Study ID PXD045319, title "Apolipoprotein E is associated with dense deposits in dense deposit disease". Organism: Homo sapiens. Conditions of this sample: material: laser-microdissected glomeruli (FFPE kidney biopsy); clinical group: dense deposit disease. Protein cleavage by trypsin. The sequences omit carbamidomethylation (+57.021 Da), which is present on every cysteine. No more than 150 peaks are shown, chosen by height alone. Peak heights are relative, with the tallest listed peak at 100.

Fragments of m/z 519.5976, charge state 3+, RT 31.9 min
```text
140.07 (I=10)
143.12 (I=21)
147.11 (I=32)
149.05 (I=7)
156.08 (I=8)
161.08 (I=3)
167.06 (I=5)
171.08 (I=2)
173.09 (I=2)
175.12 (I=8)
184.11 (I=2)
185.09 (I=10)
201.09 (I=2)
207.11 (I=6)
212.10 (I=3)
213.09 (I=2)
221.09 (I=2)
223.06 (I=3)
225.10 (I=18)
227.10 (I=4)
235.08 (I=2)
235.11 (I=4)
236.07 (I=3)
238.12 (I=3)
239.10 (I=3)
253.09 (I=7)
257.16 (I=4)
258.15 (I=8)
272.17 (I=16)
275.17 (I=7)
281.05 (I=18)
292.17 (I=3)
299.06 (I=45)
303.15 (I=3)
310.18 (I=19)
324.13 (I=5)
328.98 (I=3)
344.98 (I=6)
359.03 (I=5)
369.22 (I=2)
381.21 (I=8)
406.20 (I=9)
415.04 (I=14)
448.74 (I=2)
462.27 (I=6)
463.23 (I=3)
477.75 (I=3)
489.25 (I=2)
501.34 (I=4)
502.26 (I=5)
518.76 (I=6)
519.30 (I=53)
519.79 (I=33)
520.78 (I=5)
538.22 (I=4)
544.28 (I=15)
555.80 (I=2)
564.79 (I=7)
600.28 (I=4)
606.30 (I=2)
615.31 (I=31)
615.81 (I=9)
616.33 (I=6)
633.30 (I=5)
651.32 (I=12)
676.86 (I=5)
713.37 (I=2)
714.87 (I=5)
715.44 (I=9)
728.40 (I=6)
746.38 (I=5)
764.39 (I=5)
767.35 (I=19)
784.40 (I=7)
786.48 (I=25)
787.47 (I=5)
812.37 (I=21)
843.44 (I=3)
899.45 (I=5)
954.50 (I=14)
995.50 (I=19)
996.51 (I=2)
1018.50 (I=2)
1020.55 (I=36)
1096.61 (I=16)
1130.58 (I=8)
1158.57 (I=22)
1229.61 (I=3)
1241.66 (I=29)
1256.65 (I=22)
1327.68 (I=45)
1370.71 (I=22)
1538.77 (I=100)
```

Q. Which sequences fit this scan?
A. QTACK(me)PEIAYAYK
How sure: 0.90
Alternatives: none in contention

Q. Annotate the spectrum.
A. 1327.68 = y11, 147.11 = y1, 615.31 = y5, 1256.65 = y10, 1158.57 = b10-H2O, 812.37 = b7-NH3, 310.18 = y2, 995.50 = b9-H2O, 1096.61 = y9, 544.28 = y4, 954.50 = y8, 406.20 = b7-H2O++, 381.21 = y3, 728.40 = y6, 714.87 = y12++, 463.23 = b8-NH3++, 292.17 = y2-H2O, 477.75 = y8++, 212.10 = b2-H2O, 1229.61 = b11-H2O, 996.51 = b9-H2O M+1, 369.22 = internal K(me)PE, 213.09 = b2-NH3